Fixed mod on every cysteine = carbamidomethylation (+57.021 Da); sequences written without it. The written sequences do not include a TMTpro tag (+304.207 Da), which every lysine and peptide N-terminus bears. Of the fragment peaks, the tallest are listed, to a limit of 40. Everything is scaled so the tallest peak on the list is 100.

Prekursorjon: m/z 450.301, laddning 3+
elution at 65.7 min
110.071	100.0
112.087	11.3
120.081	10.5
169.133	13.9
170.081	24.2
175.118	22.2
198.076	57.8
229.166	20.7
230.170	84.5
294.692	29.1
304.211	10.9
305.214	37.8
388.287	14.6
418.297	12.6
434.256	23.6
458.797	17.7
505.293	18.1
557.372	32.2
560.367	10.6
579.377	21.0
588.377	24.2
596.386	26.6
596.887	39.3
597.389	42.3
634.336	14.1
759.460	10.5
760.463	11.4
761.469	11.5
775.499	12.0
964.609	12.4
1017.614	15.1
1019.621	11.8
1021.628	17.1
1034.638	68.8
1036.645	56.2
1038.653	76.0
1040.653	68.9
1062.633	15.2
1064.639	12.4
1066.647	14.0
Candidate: LRPVGAK
Probability correct: 90%
PTMs: only the fixed ones
Monoisotopic mass: 1347.8847 Da
Share of listed intensity explained: 11%
Source protein: WAS/WASL-interacting protein family member 2 (WIPF2, Q8TF74)
Taxon: Homo sapiens
Precursor neutral mass: 1347.881 Da
Order taken from the database: P3-V4, G5-K7
Annotation:
tag ion 305.21
b2-NH3 557.37
y3 579.38
b1 418.30
y5 775.50
immonium R-NH3 112.09

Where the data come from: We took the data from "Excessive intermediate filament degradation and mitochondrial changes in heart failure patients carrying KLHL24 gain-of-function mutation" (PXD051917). The sample under study is from Homo sapiens. The study asks how a gain-of-function mutation in the ubiquitin ligase adaptor KLHL24 causes heart failure. It compares patient-derived induced pluripotent stem cell cardiomyocytes carrying the mutation with gene-repaired isogenic controls by TMT proteomics, and patient left ventricle tissue with control tissue by label-free proteomics. Cardiomyocytes were lysed in SDS, reduced, alkylated, digested with trypsin, labelled with TMTpro, pooled and split into 20 high-pH fractions. FFPE heart tissue was digested label-free. Both were run on nanoLC C18 with Orbitrap Exploris 480 DDA. Cleavage enzyme: trypsin. Peptides were fragmented with HCD and the spectra were recorded on Orbitrap Exploris 480.